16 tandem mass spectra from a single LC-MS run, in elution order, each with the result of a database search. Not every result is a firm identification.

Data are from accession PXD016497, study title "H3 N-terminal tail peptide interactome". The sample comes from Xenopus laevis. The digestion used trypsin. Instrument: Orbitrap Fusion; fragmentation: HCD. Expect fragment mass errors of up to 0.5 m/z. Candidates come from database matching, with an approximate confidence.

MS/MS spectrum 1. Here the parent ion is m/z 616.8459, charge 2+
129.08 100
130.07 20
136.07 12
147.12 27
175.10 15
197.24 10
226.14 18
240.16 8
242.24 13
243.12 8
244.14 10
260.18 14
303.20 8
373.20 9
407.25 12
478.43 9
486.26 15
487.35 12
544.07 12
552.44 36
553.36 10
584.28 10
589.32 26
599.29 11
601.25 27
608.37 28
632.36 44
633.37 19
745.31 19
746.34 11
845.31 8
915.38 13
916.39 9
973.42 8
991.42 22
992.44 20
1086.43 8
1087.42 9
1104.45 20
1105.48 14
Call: KLEDDPKFLK
Chance of being right: 0.99
Other possibilities: none in contention
Theoretical neutral mass: 1231.6812 Da
Intensity explained: 54%
Measured neutral mass: 1231.677 Da
Labelled peaks: 129.08 (y1-H2O), 147.12 (y1), 242.24 (b2), 260.18 (y2), 407.25 (y3), 486.26 (b4), 552.44 (y9++), 584.28 (b5-NH3), 601.25 (b5), 632.36 (y5), 633.37 (y5 13C), 845.31 (y7-NH3), 991.42 (y8), 1104.45 (y9), 1105.48 (y9 13C)

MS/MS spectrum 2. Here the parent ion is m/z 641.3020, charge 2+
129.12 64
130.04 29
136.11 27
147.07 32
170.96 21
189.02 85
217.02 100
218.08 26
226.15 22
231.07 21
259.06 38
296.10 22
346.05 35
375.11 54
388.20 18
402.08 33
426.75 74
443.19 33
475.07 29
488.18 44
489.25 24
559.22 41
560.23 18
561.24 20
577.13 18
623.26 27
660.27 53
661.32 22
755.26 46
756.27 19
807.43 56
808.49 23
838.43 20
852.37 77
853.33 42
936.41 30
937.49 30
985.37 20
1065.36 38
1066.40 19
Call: SEEEFTAINNK
Chance of being right: 0.99
Other possibilities: none in contention
Theoretical neutral mass: 1280.5885 Da
Intensity explained: 51%
Measured neutral mass: 1280.589 Da
Labelled peaks: 129.12 (y1-H2O), 147.07 (y1), 189.02 (a2), 217.02 (b2), 346.05 (b3), 375.11 (y3), 475.07 (b4), 488.18 (y4), 559.22 (y5), 560.23 (y5 13C), 660.27 (y6), 661.32 (y6 13C), 807.43 (y7), 808.49 (y7 13C), 936.41 (y8), 1065.36 (y9), 1066.40 (y9 13C)

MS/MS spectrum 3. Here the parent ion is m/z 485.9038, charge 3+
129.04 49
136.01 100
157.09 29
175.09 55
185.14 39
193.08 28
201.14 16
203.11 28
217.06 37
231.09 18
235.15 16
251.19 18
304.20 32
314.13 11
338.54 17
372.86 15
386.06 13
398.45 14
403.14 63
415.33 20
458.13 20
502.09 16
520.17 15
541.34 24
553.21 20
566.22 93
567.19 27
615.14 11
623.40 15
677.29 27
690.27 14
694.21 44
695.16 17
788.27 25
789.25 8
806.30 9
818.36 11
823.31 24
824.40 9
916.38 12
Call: TETTSLEQYVER
Chance of being right: 0.99
Other possibilities: none in contention
Theoretical neutral mass: 1454.6889 Da
Intensity explained: 63%
Measured neutral mass: 1454.690 Da
Labelled peaks: 136.01 (immonium Y), 157.09 (y1-H2O), 175.09 (y1), 203.11 (a2), 217.06 (b4++), 231.09 (b2), 304.20 (y2), 314.13 (b3-H2O), 372.86 (b7-H2O++), 403.14 (y3), 502.09 (b5-H2O), 520.17 (b5), 566.22 (y4), 567.19 (y4 13C), 677.29 (y5-NH3), 694.21 (y5), 695.16 (y5 13C), 806.30 (y6-NH3), 823.31 (y6), 824.40 (y6 13C)

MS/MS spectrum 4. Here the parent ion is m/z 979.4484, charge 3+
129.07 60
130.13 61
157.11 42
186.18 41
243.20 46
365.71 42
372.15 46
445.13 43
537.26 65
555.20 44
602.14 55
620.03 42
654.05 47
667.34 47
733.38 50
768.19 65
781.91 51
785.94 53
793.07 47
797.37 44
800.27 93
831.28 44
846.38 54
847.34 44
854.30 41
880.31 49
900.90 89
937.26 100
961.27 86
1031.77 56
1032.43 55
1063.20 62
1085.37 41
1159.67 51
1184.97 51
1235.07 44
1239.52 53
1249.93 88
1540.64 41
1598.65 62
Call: SGSSGPETFNVGSMPSAQQQLTTGQM(ox)HR
Chance of being right: 0.60
Other possibilities: none in contention
Measured neutral mass: 2935.323 Da
Labelled peaks: 602.14 (b7), 797.37 (b17++), 800.27 (y14++), 846.38 (y7), 937.26 (y17++), 1063.20 (b11), 1239.52 (b25++), 1598.65 (y14)

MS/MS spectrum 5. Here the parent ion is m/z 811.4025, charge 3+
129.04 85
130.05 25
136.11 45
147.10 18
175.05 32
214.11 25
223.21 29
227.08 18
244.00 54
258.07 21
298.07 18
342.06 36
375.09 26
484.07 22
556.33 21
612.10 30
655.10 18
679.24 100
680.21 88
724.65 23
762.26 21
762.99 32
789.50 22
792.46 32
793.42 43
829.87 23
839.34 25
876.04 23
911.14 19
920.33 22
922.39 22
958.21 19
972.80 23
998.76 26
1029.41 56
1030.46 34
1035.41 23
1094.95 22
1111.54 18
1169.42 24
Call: NEMVGEKGLAPEAADQIGGYVQR
Chance of being right: 0.90
Other possibilities: none in contention
Theoretical neutral mass: 2431.1802 Da
Intensity explained: 34%
Measured neutral mass: 2431.186 Da
Labelled peaks: 136.11 (immonium Y), 175.05 (y1), 227.08 (b2-NH3), 244.00 (b2), 375.09 (b3), 679.24 (y6), 792.46 (y7), 920.33 (y8), 1029.41 (b10 or y20++), 1035.41 (y9), 1094.95 (y21++)

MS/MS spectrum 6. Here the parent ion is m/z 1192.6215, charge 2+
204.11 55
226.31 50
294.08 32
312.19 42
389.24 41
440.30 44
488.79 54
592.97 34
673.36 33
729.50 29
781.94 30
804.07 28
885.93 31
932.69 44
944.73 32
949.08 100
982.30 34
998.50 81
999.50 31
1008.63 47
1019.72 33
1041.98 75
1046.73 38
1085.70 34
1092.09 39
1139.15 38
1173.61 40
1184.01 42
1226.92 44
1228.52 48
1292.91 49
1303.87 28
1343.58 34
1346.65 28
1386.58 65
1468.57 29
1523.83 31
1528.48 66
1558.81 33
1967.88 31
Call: SNTPITLEGKDVMPEVNAVLEK
Chance of being right: 0.90
Other possibilities: none in contention
Theoretical neutral mass: 2383.2305 Da
Intensity explained: 38%
Organism: Xenopus laevis
Measured neutral mass: 2383.228 Da
Labelled peaks: 389.24 (y3), 673.36 (y6), 885.93 (y16++), 949.08 (b18++), 998.50 (y9), 999.50 (y9 13C), 1041.98 (y19++), 1092.09 (y20++), 1228.52 (y11), 1343.58 (y12), 1386.58 (b13), 1528.48 (y14)

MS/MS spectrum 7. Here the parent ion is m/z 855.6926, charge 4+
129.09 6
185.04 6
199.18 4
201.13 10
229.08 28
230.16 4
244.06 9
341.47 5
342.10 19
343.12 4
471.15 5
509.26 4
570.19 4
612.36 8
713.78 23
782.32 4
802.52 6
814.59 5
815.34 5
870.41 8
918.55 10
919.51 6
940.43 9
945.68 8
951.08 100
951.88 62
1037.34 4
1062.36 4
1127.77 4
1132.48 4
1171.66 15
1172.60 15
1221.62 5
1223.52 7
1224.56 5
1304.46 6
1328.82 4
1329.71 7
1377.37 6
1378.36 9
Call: VEILDPPSGAVPGDRITFQGFPGEPDKELNPK
Chance of being right: 0.90
Other possibilities: none in contention
Theoretical neutral mass: 3418.7409 Da
Intensity explained: 55%
Measured neutral mass: 3418.741 Da
Labelled peaks: 129.09 (y1-H2O), 201.13 (a2), 229.08 (b2), 244.06 (y2), 342.10 (b3), 471.15 (y4), 570.19 (b5), 612.36 (y11++), 918.55 (y26+++), 940.43 (y8), 951.08 (y27+++), 1171.66 (y21++), 1223.52 (y11), 1224.56 (y11 13C), 1328.82 (y25++), 1329.71 (b14-H2O), 1377.37 (y26++)

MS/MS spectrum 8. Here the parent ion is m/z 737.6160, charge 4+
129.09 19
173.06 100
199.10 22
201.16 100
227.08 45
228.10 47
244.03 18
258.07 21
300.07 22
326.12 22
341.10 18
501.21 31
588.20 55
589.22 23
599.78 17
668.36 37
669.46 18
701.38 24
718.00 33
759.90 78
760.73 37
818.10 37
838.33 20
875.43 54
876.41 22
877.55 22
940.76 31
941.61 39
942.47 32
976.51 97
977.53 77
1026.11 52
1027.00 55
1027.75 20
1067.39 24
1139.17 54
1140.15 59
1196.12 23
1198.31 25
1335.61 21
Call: SLVQENPEVAMDSIVHMTQHISPTQR
Chance of being right: 0.99
Other possibilities: none in contention
Theoretical neutral mass: 2946.4328 Da
Intensity explained: 63%
Organism: Xenopus laevis
Measured neutral mass: 2946.435 Da
Labelled peaks: 173.06 (a2), 201.16 (b2), 300.07 (b3), 501.21 (y4), 588.20 (y5), 589.22 (y5 13C), 599.78 (y10++ or b11++), 668.36 (y11++), 701.38 (y6), 718.00 (y12++), 759.90 (y20+++), 818.10 (y14++), 838.33 (y7), 875.43 (y15++ or b16++), 877.55 (y23-H2O+++), 940.76 (y16++ or b17++), 976.51 (y17++), 1026.11 (y18++), 1067.39 (y9 or b10), 1139.17 (y20++), 1196.12 (y21++), 1198.31 (y10 or b11), 1335.61 (y11)

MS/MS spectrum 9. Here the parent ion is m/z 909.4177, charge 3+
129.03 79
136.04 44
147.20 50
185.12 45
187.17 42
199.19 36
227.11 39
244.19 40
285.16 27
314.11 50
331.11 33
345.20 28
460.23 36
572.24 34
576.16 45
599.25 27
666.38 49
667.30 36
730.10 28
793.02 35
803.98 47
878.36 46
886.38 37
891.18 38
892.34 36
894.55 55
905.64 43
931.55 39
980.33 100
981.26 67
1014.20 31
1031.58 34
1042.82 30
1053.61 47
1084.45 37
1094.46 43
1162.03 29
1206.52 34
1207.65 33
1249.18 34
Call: IAEEEPM(ox)DTDQGSTLLSSMQSEIAK
Chance of being right: 0.90
Other possibilities: none in contention
Theoretical neutral mass: 2725.2310 Da
Intensity explained: 32%
Measured neutral mass: 2725.231 Da
Labelled peaks: 129.03 (y1-H2O), 147.20 (y1), 185.12 (b2), 314.11 (b3), 331.11 (y3), 460.23 (y4), 572.24 (b5), 980.33 (y9), 981.26 (y9 13C), 1206.52 (y11)

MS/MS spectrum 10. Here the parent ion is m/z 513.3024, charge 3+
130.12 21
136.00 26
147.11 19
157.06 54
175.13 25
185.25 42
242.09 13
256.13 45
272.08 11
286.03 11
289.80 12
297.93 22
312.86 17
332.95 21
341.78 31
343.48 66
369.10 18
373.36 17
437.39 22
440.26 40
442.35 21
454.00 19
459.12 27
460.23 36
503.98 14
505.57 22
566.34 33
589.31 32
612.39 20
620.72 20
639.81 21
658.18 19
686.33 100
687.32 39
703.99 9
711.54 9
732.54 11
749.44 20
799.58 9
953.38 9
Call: AIAIIAEGIPEALTR
Chance of being right: 0.99
Other possibilities: none in contention
Theoretical neutral mass: 1536.8875 Da
Intensity explained: 45%
Measured neutral mass: 1536.885 Da
Labelled peaks: 157.06 (a2 or y1-H2O), 175.13 (y1), 185.25 (b2 or b4++), 256.13 (b3), 341.78 (b7++), 369.10 (b4), 460.23 (y4), 566.34 (b12-H2O++), 589.31 (y5), 686.33 (y6), 687.32 (y6 13C), 799.58 (y7)

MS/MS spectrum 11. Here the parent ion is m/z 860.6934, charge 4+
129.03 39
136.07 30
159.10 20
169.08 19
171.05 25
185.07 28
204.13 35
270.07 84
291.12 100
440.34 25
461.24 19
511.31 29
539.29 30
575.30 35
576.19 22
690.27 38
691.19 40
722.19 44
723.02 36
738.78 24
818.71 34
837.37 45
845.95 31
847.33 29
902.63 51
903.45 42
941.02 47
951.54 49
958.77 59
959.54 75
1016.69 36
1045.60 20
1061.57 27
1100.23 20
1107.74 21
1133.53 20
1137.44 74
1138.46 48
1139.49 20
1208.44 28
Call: GLVLGVYEKEKEEESLILTTAGENFDNAVSGK
Chance of being right: 0.99
Other possibilities: none in contention
Theoretical neutral mass: 3438.7406 Da
Intensity explained: 67%
Organism: Xenopus laevis
Measured neutral mass: 3438.744 Da
Labelled peaks: 129.03 (y1-H2O), 136.07 (immonium Y), 171.05 (b2), 204.13 (y2), 270.07 (b3), 291.12 (y3), 440.34 (b5), 461.24 (y5), 511.31 (a6), 539.29 (b6), 575.30 (y6), 690.27 (y7), 818.71 (y16++), 837.37 (y8), 845.95 (b15++), 902.63 (b16++), 951.54 (y9), 958.77 (b17++), 959.54 (b9), 1107.74 (b20-H2O++), 1137.44 (y11), 1138.46 (y11 13C), 1208.44 (y12)

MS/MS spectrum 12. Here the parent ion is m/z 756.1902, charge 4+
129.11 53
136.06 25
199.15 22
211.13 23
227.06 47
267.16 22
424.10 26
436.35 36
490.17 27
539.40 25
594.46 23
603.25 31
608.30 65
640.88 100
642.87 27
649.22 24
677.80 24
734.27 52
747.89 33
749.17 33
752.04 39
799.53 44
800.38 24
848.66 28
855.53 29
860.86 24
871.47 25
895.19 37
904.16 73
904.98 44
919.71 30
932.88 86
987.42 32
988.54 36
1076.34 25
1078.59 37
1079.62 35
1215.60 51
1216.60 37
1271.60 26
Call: PELAVDRVVVHPLVLLSVVDHFNRIGK
Chance of being right: 0.99
Other possibilities: none in contention
Theoretical neutral mass: 3020.7287 Da
Intensity explained: 60%
Measured neutral mass: 3020.732 Da
Labelled peaks: 129.11 (y1-H2O), 199.15 (a2), 227.06 (b2), 436.35 (y7++), 490.17 (b9++), 603.25 (y16+++), 608.30 (b11++), 642.87 (y17-H2O+++), 734.27 (y6), 747.89 (y20+++), 749.17 (y13++), 855.53 (y15++), 871.47 (y7), 895.19 (y24+++ or y16-H2O++), 904.16 (y16++), 919.71 (b17++), 932.88 (y25+++), 1076.34 (b20++), 1078.59 (b10), 1215.60 (b11), 1216.60 (b11 13C), 1271.60 (y11)

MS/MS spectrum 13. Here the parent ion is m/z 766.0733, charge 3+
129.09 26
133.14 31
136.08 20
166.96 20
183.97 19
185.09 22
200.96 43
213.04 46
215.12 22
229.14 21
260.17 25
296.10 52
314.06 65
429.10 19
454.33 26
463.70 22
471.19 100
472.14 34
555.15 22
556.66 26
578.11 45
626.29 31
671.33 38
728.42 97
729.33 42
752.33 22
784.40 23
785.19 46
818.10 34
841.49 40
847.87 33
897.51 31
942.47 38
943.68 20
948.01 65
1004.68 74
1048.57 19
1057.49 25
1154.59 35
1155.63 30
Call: LDLSNNDIGSLPDTLGSLPNLK
Chance of being right: 0.99
Other possibilities: none in contention
Theoretical neutral mass: 2295.1958 Da
Intensity explained: 57%
Organism: Xenopus laevis
Measured neutral mass: 2295.198 Da
Labelled peaks: 129.09 (y1-H2O), 200.96 (a2), 215.12 (b4++), 229.14 (b2), 260.17 (y2), 314.06 (a3), 429.10 (b4), 471.19 (y4), 472.14 (y4 13C), 578.11 (y11++), 671.33 (y6), 728.42 (y7), 729.33 (y7 13C), 785.19 (b15++), 841.49 (y8), 847.87 (b17-H2O++), 942.47 (y9), 1057.49 (y10), 1154.59 (y11), 1155.63 (y11 13C)

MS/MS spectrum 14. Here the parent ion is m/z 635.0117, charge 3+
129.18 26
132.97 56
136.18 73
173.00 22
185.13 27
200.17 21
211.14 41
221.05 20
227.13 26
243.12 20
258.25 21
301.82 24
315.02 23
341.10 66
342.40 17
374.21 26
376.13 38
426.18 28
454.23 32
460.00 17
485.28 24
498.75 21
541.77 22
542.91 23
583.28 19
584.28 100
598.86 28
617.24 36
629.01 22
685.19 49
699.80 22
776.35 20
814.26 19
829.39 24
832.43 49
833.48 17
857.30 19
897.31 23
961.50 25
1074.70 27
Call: LDFLPENIEFTPIVQK
Chance of being right: 0.90
Other possibilities: none in contention
Theoretical neutral mass: 1902.0139 Da
Intensity explained: 35%
Measured neutral mass: 1902.013 Da
Labelled peaks: 211.14 (b2-H2O), 374.21 (y3), 376.13 (b3), 584.28 (y5), 629.01 (precursor-H2O+++), 685.19 (y6), 829.39 (b7), 832.43 (y7), 833.48 (y7 13C), 961.50 (y8), 1074.70 (y9)

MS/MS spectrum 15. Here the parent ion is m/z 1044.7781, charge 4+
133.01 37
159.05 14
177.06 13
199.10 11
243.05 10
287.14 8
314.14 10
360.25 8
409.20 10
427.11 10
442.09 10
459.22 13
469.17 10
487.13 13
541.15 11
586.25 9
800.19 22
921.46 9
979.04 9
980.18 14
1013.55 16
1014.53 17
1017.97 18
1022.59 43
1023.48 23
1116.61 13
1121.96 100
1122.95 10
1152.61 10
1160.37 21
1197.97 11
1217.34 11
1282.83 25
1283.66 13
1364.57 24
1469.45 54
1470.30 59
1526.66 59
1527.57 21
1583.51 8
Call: GGSWVVIDPTINPLYMELYADKDSRGGVLEPEGTVEIR
Chance of being right: 0.90
Other possibilities: none in contention
Theoretical neutral mass: 4175.0885 Da
Intensity explained: 56%
Organism: Xenopus laevis
Measured neutral mass: 4175.083 Da
Labelled peaks: 159.05 (immonium W), 360.25 (a4), 459.22 (a5), 469.17 (b5-H2O), 487.13 (b5), 586.25 (b6), 800.19 (y15++), 921.46 (y17++), 979.04 (y18++), 980.18 (y26+++), 1014.53 (y19++), 1017.97 (y27+++), 1121.96 (y30+++), 1152.61 (y21++), 1197.97 (y32+++), 1217.34 (y22++), 1282.83 (y23++), 1364.57 (y24++), 1469.45 (y26++), 1526.66 (y27++)

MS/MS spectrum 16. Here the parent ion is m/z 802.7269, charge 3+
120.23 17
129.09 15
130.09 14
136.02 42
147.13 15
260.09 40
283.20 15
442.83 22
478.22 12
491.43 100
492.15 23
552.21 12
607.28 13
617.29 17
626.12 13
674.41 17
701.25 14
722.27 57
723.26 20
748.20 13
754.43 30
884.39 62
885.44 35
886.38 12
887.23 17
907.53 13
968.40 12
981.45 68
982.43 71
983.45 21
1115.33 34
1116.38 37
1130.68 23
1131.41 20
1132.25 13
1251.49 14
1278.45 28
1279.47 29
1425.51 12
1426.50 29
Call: FSEAEHWLDYFPPLAVEDLK
Chance of being right: 0.90
Other possibilities: none in contention
Theoretical neutral mass: 2405.1580 Da
Intensity explained: 59%
Organism: Xenopus laevis
Measured neutral mass: 2405.159 Da
Labelled peaks: 129.09 (y1-H2O), 136.02 (immonium Y), 147.13 (y1), 260.09 (y2), 442.83 (y8++), 491.43 (y9++), 674.41 (y6), 701.25 (b6), 884.39 (y8), 885.44 (y8 13C), 887.23 (b7), 981.45 (y9), 982.43 (b8-H2O), 983.45 (b8-H2O 13C), 1115.33 (b9), 1130.68 (b19++), 1278.45 (b10), 1425.51 (b11)